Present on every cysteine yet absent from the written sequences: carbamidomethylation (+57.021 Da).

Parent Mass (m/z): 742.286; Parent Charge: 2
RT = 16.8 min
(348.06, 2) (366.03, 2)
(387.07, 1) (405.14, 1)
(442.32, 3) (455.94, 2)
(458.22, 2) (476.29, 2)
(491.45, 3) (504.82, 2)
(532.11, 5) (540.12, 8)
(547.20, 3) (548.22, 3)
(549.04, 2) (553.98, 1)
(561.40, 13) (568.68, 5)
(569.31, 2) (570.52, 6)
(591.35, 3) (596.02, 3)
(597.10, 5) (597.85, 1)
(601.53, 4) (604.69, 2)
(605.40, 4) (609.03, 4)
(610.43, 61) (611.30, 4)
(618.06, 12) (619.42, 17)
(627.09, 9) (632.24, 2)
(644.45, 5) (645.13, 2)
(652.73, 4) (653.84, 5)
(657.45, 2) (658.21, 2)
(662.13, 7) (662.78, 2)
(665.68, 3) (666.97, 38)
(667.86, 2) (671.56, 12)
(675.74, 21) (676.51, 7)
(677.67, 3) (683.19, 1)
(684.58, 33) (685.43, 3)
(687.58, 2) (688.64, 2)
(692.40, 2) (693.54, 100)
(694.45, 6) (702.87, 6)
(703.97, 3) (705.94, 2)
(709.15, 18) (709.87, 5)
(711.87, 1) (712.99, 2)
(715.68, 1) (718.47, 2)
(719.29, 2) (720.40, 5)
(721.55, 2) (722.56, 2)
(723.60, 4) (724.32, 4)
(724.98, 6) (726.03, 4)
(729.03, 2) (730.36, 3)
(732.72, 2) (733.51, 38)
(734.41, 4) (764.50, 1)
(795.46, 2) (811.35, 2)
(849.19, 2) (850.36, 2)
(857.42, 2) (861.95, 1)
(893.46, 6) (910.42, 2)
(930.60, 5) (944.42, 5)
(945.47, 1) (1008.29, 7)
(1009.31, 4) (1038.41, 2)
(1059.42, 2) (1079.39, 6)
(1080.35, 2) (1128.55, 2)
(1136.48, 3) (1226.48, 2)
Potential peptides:
#1 RTS(+79.97)DSHEDAGTLD, probability 0.75
#2 RT(+79.97)SDSHEDAGTLD, probability 0.25
The doubt is over which residue is modified.
Organism: Mus musculus; Precursor neutral mass: 1482.557 Da
Fragment ions for the first candidate: b4-H3PO4 at 442.32, y5-H2O at 458.22, y5 at 476.29, b4 at 540.12, b11-H2O²⁺ at 610.43, b11²⁺ at 619.42, b5 or b12-H3PO4²⁺ at 627.09, b12-H2O²⁺ at 666.97, b12²⁺ at 675.74, parent-H3PO4²⁺ at 693.54, parent-H2O²⁺ at 733.51, b7-H3PO4 at 795.46, y8 at 857.42, b8-H3PO4 at 910.42, y9 at 944.42, y9 iso1 at 945.47, b8 at 1008.29, b8 iso1 at 1009.31, b10-H3PO4 at 1038.41, b9 at 1079.39, b9 iso1 at 1080.35, y11-H3PO4 at 1128.55, b10 at 1136.48

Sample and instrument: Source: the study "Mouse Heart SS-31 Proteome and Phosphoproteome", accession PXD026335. The biological source of the sample is Mus musculus. The study asks how aging changes the heart proteome and phosphoproteome in mice, and whether the mitochondria-targeted peptide elamipretide (SS-31) reverses these changes. Hearts from young mice, old mice, and old mice treated with elamipretide for 8 weeks were analysed by label-free shotgun proteomics. Sample details: material: heart; extract: phosphopeptide enrichment (Fe-IMAC); method: LTQ Orbitrap Velos, CID ion trap MS/MS. Proteins were subjected to digestion with trypsin. Tandem mass spectra were obtained by CID. MS2 resolution: low (0.5 m/z tolerance).